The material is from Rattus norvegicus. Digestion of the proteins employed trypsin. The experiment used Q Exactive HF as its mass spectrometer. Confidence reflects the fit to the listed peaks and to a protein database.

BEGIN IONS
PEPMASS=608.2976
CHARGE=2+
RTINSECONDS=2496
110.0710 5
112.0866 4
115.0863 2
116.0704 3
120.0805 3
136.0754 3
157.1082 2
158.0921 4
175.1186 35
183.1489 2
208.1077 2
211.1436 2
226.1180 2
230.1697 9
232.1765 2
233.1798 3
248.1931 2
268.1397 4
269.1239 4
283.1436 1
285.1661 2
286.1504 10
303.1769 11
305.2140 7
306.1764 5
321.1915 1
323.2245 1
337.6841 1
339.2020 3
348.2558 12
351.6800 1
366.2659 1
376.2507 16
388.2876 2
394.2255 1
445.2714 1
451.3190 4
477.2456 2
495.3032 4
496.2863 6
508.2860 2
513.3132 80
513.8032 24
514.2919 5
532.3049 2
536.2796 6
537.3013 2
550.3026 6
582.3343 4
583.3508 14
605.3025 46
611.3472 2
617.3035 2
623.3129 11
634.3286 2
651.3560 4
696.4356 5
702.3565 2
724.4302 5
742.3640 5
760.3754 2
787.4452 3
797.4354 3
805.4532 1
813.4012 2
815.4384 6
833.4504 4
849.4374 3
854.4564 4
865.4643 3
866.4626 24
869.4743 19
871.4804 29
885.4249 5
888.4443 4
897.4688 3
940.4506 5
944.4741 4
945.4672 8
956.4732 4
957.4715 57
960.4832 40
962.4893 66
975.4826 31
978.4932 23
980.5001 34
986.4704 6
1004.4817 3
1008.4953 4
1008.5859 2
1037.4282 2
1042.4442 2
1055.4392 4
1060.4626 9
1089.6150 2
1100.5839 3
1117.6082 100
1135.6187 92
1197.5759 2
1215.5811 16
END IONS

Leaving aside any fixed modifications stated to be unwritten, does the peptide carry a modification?
Yes. Reportable: a TMTpro tag on the N-terminus, carbamidomethylation on C2 and phosphorylation on S3.

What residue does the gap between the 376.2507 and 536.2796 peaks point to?
The gap is 160.0289, which matches cysteine (C) with carbamidomethylation, residue mass 160.0306.

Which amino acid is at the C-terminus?
R, that is, arginine.

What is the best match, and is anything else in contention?
[TMTpro]-AC[Carbamidomethyl]S[Phospho]PLQR
ID confidence: 99%

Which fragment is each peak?
y4 (513.31), b3-H3PO4 (605.30), y1 (175.12), precursor (1215.58), b1 (376.25), a1 (348.26), y2 (303.18), y2-NH3 (286.15), intact tag (305.21), y4-NH3 (496.29), b2 (536.28), b5-H3PO4 (815.44), y6-H3PO4 (742.36), immonium R-NH3 (112.09), y1-NH3 (158.09), y5-H3PO4 (582.33), y4-H2O (495.30), internal-PLQ (339.20), a2 (508.29), b4-H3PO4 (702.36), y1-H2O (157.11), y2-H2O (285.17)

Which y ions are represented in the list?
y1, y2 and y4.